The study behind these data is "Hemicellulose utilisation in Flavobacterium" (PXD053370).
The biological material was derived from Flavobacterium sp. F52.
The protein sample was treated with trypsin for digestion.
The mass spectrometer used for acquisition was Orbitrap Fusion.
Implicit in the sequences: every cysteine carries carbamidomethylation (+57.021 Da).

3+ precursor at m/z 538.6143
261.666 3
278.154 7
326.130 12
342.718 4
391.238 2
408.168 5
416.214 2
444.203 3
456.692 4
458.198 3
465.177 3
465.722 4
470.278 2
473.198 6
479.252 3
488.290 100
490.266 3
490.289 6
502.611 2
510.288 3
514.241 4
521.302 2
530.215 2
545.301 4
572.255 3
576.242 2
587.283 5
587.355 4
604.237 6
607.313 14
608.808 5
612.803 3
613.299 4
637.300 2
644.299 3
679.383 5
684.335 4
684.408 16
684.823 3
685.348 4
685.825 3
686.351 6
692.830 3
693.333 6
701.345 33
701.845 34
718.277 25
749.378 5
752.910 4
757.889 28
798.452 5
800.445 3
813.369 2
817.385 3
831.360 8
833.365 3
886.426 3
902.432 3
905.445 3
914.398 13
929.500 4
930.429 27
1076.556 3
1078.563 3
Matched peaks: 278.15 (y2); 326.13 (int(GMH)); 391.24 (y3); 465.72 (b8 2+); 470.28 (y4-H2O); 473.20 (int(GMHF)); 488.29 (y4); 514.24 (b9 2+); 530.22 (int(HFMN)); 587.36 (y5); 607.31 (y10 2+); 684.41 (y6); 685.35 (b6); 692.83 (y12-NH3 2+); 693.33 (y12-NH3 2+ 13C); 701.35 (y12 2+); 701.85 (y12 2+ 13C); 749.38 (y13-NH3 2+); 757.89 (y13 2+); 798.45 (y7); 902.43 (a8); 929.50 (y8); 930.43 (b8); 1076.56 (y9)
ID: VIGMHFMNPVPIMK, 99%
PTMs: none | Formula: C74H120N18O16S3 | Theoretical neutral mass: 1612.8292 Da | Share of listed intensity explained: 66% | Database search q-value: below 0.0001 | Residues whose order the peaks leave open: G3-M4, M13-K14